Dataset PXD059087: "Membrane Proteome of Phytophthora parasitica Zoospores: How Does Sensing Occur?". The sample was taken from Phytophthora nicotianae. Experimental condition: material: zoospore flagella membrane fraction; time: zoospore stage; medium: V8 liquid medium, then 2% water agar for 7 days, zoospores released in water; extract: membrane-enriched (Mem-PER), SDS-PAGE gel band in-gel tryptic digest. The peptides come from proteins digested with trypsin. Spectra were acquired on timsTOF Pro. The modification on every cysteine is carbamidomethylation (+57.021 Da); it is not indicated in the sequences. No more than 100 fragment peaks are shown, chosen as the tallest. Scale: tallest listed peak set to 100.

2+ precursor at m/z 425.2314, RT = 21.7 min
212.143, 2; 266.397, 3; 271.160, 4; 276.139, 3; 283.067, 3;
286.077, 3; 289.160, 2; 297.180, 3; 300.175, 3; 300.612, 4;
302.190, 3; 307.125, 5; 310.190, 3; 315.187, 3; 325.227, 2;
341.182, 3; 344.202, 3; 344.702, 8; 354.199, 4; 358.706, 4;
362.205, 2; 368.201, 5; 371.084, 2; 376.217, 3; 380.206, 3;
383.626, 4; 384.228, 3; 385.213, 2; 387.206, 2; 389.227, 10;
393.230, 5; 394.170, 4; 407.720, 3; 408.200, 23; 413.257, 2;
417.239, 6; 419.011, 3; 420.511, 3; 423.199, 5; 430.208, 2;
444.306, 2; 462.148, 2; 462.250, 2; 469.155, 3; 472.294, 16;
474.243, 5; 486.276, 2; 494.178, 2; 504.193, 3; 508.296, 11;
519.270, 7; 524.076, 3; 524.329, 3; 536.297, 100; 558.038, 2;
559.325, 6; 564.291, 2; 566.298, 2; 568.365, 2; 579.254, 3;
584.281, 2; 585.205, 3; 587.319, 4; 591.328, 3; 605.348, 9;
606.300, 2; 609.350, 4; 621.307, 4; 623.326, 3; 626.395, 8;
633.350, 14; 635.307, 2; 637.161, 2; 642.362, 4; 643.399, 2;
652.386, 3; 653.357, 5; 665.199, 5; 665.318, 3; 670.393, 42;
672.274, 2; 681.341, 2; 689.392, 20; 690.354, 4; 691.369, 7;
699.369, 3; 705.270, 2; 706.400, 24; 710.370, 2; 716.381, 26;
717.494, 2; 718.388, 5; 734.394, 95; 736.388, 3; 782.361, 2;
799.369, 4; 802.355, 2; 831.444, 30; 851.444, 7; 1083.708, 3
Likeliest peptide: KM[+15.9949]LFPTP, fairly confident, 90%
PTMs: oxidation on M2 | Monoisotopic mass: 848.4466 Da | Precursor mass error: +1.9 ppm | Intensity explained: 46% | Bond coverage: 5 of 6 | Neutral mass: 848.448 Da | Stretches of unproven order: K1-M2
Assigned peaks:
- 276.139: b2
- 389.227: b3
- 536.297: b4
- 633.350: b5
- 734.394: b6
- 212.143: b2-64
- 325.227: b3-64
- 472.294: b4-64
- 519.270: b4-17
- 716.381: b6-18
- 706.400: a6
- 408.200: internal M[+15.9949]LF